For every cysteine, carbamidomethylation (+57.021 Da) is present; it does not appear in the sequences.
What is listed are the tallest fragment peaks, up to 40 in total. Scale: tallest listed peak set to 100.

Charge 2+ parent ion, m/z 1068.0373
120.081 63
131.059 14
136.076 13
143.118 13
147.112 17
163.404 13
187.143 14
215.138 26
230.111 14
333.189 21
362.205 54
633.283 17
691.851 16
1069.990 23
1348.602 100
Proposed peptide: TLFVLNVPPYCTEESLSR[Label:13C(6)15N(4)]
Match confidence: uncertain, 60%
Neutral mass: 2134.060 Da
Fragment annotation:
120.081 63 imm. F
131.059 14 none
136.076 13 imm. Y
143.118 13 none
147.112 17 none
163.404 13 none
187.143 14 a2+
215.138 26 b2+
230.111 14 none
333.189 21 none
362.205 54 b3+
633.283 17 none
691.851 16 none
1069.990 23 none
1348.602 100 y11+

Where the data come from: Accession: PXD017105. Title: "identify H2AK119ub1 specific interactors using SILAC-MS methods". The sample is from Homo sapiens. The proteins were cleaved with trypsin. Acquisition details: instrument Q Exactive, fragmentation HCD.